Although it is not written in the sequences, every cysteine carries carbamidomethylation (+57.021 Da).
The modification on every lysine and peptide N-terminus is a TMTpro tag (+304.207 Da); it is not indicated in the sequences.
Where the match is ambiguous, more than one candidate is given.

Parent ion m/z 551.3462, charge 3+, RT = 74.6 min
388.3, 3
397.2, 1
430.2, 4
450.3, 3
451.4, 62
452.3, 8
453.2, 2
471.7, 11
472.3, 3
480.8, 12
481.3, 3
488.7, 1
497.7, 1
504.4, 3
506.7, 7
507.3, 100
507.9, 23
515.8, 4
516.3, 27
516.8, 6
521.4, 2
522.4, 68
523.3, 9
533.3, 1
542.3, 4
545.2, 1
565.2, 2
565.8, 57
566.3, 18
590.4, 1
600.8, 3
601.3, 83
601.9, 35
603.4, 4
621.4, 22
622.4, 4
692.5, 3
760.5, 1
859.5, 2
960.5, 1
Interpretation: GAVLDVTAVAK
ID confidence: confident, 99%
Modifications: only the fixed ones | Elemental formula: C62[13C]14H132N14[15N]4O21 | Calculated monoisotopic mass: 1651.0166 Da | Cleavages seen: 6 of 10 | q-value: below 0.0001 | Taxon: Streptomyces formicae
Peak labels: 388.3 -> y5-H2O++, 430.2 -> b6++, 451.4 -> y1+, 452.3 -> y1+ iso1, 471.7 -> b7-H2O++, 480.8 -> b7++, 507.3 -> b8-H2O++, 516.3 -> b8++, 522.4 -> y2+, 523.3 -> y2+ iso1, 565.8 -> b9++, 601.3 -> b10++, 603.4 -> y3-H2O+, 621.4 -> y3+, 622.4 -> y3+ iso1, 692.5 -> y4+, 760.5 -> b5+, 859.5 -> b6+, 960.5 -> b7+

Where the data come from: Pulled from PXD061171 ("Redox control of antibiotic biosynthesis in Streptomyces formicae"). The sample material stems from Streptomyces formicae. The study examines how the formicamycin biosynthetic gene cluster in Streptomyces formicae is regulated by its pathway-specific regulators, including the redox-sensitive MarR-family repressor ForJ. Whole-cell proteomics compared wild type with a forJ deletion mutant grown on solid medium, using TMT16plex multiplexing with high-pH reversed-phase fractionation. Sample details: material: whole-cell biomass; medium: SFM agar; time: 5 days growth. The digesting enzyme was trypsin. Spectra were recorded on Orbitrap Eclipse using CID fragmentation. Fragments were measured at unit resolution, so match them within 0.5 m/z.